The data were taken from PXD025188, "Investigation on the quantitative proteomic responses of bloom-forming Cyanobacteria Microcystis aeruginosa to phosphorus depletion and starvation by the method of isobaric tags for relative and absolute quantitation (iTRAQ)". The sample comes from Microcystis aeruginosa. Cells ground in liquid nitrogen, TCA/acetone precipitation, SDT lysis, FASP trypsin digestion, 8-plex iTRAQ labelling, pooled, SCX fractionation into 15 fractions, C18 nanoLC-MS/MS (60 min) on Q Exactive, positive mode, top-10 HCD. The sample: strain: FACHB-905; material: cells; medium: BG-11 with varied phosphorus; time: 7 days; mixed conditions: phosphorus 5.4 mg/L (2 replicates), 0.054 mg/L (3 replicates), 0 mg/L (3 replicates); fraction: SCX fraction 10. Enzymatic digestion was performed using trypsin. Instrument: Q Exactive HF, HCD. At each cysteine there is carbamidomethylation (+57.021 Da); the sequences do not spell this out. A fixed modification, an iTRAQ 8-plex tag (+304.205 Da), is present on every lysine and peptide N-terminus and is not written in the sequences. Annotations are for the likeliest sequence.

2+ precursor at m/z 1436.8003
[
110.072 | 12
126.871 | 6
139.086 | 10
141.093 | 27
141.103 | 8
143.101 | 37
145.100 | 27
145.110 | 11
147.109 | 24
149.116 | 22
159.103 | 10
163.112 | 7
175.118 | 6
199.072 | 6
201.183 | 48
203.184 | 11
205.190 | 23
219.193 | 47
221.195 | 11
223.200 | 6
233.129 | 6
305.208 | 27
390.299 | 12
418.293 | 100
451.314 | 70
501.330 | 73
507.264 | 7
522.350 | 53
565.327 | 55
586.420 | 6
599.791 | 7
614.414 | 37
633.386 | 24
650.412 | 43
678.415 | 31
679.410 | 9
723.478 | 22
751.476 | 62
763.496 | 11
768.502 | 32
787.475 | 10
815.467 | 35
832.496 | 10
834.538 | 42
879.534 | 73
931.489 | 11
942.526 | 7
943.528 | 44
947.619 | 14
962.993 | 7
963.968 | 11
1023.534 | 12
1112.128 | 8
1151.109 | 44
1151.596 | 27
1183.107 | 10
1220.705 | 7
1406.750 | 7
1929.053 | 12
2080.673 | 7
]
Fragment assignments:
451.314,y1
522.350,y2
650.412,y3
763.496,y4
834.538,y5
947.619,y6
1220.705,y9
1929.053,y17
418.293,b1
565.327,b2
678.415,b3
815.467,b4
943.528,b5
962.993,b16++
633.386,y3-NH3
501.330,b2-CH4SO
614.414,b3-CH4SO
751.476,b4-CH4SO
879.534,b5-CH4SO
390.299,a1
787.475,a4
110.072,imm H
305.208,whole tag
Putative peptide: IM[Oxidation]IHQPLGGAQGQASDIAIQAK isolated at M+1
P(correct): 99%
PTMs: oxidation on M2; Chemical formula: C111[13C]14H211N35[15N]2O37S; Bonds covered: 12 of 21; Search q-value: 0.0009; Protein match: ATP-dependent Clp protease proteolytic subunit (clpP, B0JL95); Residues: 148-169; Measured neutral mass: 2871.586 Da (M+1 peak); Order not fixed by the main ion series: P6-Q13, A14-D16